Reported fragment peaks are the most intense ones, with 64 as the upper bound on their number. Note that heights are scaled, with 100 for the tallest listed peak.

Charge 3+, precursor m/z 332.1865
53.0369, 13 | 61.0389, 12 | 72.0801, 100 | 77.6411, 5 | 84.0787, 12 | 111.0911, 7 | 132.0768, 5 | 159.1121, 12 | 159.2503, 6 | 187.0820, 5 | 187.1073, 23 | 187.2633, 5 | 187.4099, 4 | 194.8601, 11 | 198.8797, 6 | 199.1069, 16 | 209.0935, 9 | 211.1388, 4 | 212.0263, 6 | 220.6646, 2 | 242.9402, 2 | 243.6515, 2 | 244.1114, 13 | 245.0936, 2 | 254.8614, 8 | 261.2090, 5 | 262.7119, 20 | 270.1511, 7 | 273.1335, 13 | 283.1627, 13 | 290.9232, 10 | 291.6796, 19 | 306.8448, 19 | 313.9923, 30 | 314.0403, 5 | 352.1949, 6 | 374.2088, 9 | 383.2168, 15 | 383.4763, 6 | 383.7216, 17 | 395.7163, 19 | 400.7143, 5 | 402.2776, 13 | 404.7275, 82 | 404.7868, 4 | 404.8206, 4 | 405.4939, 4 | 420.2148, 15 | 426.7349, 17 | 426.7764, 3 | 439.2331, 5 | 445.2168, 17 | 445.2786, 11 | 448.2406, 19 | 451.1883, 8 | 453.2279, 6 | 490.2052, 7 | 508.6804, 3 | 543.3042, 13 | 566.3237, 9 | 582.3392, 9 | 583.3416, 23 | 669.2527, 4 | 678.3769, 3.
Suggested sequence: not identified
Measured neutral mass: 993.538 Da

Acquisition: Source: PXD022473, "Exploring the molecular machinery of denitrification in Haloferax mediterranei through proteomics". The sample comes from Haloferax mediterranei ATCC 33500. Membrane pellet solubilised with Triton X-100, enriched by DEAE-Sepharose then Q-Sepharose; TCA precipitation, reduction, alkylation, trypsin in-solution digestion, C18 desalting; Agilent 1290 LC with AdvanceBio peptide mapping column, 6550 QTOF, positive ESI, Auto MS/MS top 20. Recorded for this sample: strain: R-4 (ATCC 33500); material: membrane fraction (detergent micelles); genotype: wild type; treatment: anaerobic with 50 mM nitrate (denitrifying); time: 6 days anaerobic incubation; medium: 20% salt water with 0.5% yeast extract; extract: Triton X-100 solubilised membrane proteins; method: reversed-phase peptide LC, positive ESI QTOF, Auto MS/MS. Proteolysis was carried out with trypsin. Method used for fragmentation: CID.